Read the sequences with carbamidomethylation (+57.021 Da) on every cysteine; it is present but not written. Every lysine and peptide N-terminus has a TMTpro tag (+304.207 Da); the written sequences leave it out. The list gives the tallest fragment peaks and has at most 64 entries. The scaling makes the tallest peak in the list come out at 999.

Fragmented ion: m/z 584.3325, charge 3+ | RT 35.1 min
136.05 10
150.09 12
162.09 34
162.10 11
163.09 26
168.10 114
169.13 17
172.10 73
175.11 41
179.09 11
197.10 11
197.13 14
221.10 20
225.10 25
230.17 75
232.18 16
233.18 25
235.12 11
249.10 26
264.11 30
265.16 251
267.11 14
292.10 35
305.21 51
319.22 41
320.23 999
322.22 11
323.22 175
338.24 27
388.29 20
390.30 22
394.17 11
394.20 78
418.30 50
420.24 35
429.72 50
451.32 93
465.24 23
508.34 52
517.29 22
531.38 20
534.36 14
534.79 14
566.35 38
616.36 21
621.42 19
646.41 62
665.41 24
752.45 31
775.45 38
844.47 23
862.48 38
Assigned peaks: 451.32: y1+ +K; 566.35: y2+ +D; 665.41: y3+ +V; 752.45: y4+ +S; 418.30: b1+ +I; 531.38: b2+ +L; 646.41: b3+ +D; 775.45: b4+ +E; 862.48: b5+ +S; 844.47: b5-H2O+; 534.79: b7-H2O++; 390.30: a1+; 305.21: intact tag
Best hit: ILDESHSVDK [confident, 99%]
PTMs: only the fixed ones | Formula: C64[13C]14H129N15[15N]4O25 | Precursor error: -0.1 ppm | Bonds covered: 9 of 9 | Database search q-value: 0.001 | Source protein: Chromodomain-helicase-DNA-binding protein 8 (Chd8, Q9JIX5) | Protein's organism: Rattus norvegicus

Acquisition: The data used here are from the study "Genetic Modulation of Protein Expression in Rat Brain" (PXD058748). This sample is of Rattus norvegicus origin. The sample: material: whole brain. Cleavage enzyme: trypsin. MS/MS on Orbitrap Fusion, fragmentation by HCD.